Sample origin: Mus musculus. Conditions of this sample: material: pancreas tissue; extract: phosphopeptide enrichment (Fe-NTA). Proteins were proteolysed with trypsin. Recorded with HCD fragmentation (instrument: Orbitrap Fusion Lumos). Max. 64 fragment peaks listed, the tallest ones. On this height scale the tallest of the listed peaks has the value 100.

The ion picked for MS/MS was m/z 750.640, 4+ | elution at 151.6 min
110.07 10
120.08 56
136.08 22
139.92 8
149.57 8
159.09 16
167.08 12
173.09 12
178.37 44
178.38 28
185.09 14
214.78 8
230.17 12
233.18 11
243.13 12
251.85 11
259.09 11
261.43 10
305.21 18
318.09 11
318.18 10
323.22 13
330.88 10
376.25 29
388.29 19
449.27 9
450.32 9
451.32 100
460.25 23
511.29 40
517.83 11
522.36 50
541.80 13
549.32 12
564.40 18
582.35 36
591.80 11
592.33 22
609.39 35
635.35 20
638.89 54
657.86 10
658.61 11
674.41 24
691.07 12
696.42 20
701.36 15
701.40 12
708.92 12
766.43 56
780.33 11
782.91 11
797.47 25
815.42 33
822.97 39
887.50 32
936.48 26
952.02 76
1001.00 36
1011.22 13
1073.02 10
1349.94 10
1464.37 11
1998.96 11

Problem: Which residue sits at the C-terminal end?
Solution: Lysine, K.

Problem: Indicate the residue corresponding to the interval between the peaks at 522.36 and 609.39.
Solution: Measured gap 87.03 versus residue mass 87.03: a match to serine (S).

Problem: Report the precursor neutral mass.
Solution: 2998.531 Da, where the mass equals 4 times (m/z − 1.00728).

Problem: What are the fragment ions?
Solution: y1 451.32 | y2 522.36 | y3 609.39 | y4 696.42 | y5 797.47 | b1 376.25 | b4++ 517.83 | b5++ 582.35 | b6++ 638.89 | b7++ 674.41 | b9++ 815.42 | b11++ 936.48 | b12++ 1001.00 | b8-H3PO4++ 708.92 | b9-H3PO4++ 766.43 | b10-H3PO4++ 822.97 | b11-H3PO4++ 887.50 | b12-H3PO4++ 952.02 | internal-AT 173.09 | internal-EL 243.13 | internal-EE 259.09 | cleaved tag 305.21

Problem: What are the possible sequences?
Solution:
- [TMTpro]-APK[TMTpro]EELAS[Phospho]DLEEMATSSAK[TMTpro] (high)

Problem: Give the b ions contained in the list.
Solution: b1, b4, b5, b6, b7, b9, b11 and b12.

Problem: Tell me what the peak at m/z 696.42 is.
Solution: m/z 696.42 represents y4, namely the last 4 residues (SSAK), charge 1+.

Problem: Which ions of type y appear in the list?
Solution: y1, y2, y3, y4 and y5.